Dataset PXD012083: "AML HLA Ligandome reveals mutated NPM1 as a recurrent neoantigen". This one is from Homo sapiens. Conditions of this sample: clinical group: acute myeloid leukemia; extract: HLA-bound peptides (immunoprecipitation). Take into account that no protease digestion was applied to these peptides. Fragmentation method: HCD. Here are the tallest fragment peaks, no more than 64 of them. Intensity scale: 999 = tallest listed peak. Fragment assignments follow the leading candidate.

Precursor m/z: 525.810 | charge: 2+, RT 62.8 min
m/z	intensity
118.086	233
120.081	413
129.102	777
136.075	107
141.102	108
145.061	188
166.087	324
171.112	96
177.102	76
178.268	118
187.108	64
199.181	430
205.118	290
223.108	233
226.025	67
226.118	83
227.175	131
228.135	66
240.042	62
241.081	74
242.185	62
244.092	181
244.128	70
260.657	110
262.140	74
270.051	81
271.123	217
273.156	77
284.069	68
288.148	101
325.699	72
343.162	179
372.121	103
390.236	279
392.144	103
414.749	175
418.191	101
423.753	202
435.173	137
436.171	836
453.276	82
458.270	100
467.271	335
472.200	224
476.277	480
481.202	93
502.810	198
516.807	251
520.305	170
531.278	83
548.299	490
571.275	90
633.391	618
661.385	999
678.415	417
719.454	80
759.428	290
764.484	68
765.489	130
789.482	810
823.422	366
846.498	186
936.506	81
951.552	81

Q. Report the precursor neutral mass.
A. Neutral mass = 2 × (m/z − 1.00728) = 1049.605 Da.

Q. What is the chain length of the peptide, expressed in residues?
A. 9 residues in total.

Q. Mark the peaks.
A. 118.09 y_1 | 205.12 y_2 | 262.14 y_3 | 390.24 y_4 | 288.15 b_2 | 548.30 b_4 | 661.39 b_5 | 789.48 b_6 | 846.50 b_7 | 423.75 b_7^2 | 467.27 b_8^2 | 187.11 y_2-18 | 244.13 y_3-18 | 271.12 b_2-17 | 418.19 b_3-17 | 531.28 b_4-17 | 414.75 b_7-18^2 | 458.27 b_8-18^2 | 520.31 a_4 | 633.39 a_5 | 516.81 precursor-18^2 | 273.16 internal KGS | 120.08 F immonium

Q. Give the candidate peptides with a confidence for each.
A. MRFLIKGSV [firm]

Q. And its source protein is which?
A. MICOS complex subunit MIC13 (MICOS13, Q5XKP0), residues 9 to 17.